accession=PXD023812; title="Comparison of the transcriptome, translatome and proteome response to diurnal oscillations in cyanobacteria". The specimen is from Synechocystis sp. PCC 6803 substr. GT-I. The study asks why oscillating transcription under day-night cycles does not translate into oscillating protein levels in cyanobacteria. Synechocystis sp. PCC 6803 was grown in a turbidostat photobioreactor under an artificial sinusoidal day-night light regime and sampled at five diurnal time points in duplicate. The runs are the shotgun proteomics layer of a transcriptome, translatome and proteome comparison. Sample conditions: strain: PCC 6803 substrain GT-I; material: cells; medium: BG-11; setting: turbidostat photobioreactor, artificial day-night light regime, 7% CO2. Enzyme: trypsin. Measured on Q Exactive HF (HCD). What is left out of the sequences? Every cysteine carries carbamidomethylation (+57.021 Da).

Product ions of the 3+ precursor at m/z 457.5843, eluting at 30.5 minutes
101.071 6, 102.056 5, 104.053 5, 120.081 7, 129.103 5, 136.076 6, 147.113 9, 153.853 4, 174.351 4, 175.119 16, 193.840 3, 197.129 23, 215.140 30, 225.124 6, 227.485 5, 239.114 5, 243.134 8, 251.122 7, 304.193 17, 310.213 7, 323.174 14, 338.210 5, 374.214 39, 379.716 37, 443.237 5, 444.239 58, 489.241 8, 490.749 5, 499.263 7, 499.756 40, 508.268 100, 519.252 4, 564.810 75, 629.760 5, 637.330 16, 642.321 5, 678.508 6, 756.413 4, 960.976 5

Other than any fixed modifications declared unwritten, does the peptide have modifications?
Yes. What should be reported: deamidation on N8.

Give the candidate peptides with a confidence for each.
#1 ELIQEIRN[+0.9840]AGAR [98%]

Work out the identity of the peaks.
y9++ 508.268, y10++ 564.810, y8++ 444.239, y9-NH3++ 499.756, y4 374.214, y7++ 379.716, a2 215.140, y1 175.119, y6++ 323.174, b2 243.134, y5 489.241, b8++ 499.263, b2-H2O 225.124, imm Q 101.071, b3-H2O 338.210, a1 102.056

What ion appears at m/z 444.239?
Assignment for m/z 444.239: y8++, i.e. the last 8 residues (EIRNAGAR), charge 2+.

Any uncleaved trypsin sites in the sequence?
The peptide has 1, after R7.

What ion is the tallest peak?
What appears at m/z 508.268 is y9++, namely the last 9 residues (QEIRNAGAR), charge 2+.

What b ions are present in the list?
b2 and b8.